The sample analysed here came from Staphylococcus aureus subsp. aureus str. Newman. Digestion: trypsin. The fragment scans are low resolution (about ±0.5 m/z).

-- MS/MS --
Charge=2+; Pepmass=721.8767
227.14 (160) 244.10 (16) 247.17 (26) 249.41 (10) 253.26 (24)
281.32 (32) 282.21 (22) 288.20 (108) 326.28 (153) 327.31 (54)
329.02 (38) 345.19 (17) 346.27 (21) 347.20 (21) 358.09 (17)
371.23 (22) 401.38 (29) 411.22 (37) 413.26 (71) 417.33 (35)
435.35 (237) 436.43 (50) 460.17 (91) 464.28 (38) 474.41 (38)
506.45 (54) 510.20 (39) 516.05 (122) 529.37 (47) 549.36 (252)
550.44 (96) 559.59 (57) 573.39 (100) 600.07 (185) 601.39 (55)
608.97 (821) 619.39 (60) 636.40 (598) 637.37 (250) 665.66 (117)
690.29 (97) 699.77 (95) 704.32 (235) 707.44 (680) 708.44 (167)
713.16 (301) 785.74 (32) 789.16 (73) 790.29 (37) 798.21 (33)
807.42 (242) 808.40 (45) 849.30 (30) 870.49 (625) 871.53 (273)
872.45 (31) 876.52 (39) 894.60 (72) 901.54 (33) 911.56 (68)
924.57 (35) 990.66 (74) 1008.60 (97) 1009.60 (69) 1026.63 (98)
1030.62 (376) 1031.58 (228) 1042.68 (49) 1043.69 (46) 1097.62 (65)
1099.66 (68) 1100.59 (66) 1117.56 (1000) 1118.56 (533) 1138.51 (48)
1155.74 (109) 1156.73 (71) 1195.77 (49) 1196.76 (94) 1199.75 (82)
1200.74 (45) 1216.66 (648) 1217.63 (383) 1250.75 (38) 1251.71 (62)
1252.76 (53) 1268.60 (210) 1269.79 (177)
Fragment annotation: 288.20 y2 | 435.35 y3 | 549.36 y4 | 636.40 y5 | 707.44 y6 | 870.49 y7 | 1030.62 y8 | 516.05 y8++ | 1117.56 y9 | 1216.66 y10 | 608.97 y10++ | 665.66 y11++ | 227.14 b2 | 326.28 b3 | 413.26 b4 | 573.39 b5 | 807.42 b7 | 894.60 b8 | 1008.60 b9 | 1155.74 b10 | 1268.60 b11 | 417.33 y3-H2O | 619.39 y5-NH3 | 600.07 y10-H2O++ | 876.52 b8-H2O | 1138.51 b10-NH3 | 1250.75 b11-H2O | 1251.71 b11-NH3 | 713.16 parent-H2O++ | 436.43 y3 M+1 | 550.44 y4 M+1 | 637.37 y5 M+1 | 708.44 y6 M+1 | 808.40 b7 M+1 | 871.53 y7 M+1 | 1009.60 b9 M+1 | 1031.58 y8 M+1 | 1118.56 y9 M+1 | 1156.73 b10 M+1 | 1217.63 y10 M+1 | 1252.76 b11-NH3 M+1 | 1269.79 b11 M+1
Candidate: LIVSC(cam)YASNFIR (secure, 99%)
Theoretical neutral mass: 1441.7388 Da
Mass error: +0.1 ppm
Explained intensity: 81%
Bonds covered: 11 of 11
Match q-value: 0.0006